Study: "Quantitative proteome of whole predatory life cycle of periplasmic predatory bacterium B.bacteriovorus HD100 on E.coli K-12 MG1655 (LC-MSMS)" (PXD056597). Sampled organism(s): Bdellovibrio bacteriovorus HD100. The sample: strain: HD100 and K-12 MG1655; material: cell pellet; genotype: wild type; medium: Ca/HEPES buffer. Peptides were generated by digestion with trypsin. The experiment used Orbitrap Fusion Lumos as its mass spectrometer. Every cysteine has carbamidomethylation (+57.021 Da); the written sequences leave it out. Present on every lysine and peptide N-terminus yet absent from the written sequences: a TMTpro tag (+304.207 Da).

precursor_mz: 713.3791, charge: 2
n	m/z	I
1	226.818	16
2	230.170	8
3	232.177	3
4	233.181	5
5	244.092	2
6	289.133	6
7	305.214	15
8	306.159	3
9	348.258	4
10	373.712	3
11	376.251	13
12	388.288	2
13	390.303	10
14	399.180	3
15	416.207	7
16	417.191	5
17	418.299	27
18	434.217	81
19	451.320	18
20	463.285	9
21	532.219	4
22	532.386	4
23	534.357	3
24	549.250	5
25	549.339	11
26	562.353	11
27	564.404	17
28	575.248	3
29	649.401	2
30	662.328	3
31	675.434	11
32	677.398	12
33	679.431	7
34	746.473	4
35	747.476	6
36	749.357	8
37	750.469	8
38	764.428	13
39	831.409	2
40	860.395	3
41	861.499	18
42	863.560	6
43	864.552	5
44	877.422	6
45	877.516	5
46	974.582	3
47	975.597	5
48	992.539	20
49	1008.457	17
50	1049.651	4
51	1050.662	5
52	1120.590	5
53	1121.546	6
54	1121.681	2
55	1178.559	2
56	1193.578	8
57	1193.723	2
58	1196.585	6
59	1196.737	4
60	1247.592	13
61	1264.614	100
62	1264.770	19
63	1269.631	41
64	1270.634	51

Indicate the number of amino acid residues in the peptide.
9 residues long.

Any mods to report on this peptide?
Negative.

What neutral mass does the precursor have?
A neutral mass of 1424.744 Da follows from (m/z − 1.00728) × 2.

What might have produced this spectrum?
LMQSLDQMR (firm, 99%)

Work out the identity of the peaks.
289.133: y2-NH3+
305.214: cleaved tag
306.159: y2+
390.303: a1+
416.207: y3-H2O+
417.191: y3-NH3+
418.299: b1+
434.217: y3+
532.219: y4-NH3+
549.250: y4+
549.339: b2+
649.401: a3+
662.328: y5+
677.398: b3+
749.357: y6+
764.428: b4+
860.395: y7-NH3+
877.422: y7+
877.516: b5+
992.539: b6+
1008.457: y8+
1120.590: b7+
Another precursor seems to contribute: ASVLADIK/2 at m/z 712.95, with y1+ 451.320, b2+ 463.285, b3+ 562.353, y2+ 564.404, b4+ 675.434, y3+ 679.431, b5+ 746.473, y4+ 750.469, b6+ 861.499, b7+ 974.582, y7+ 1049.651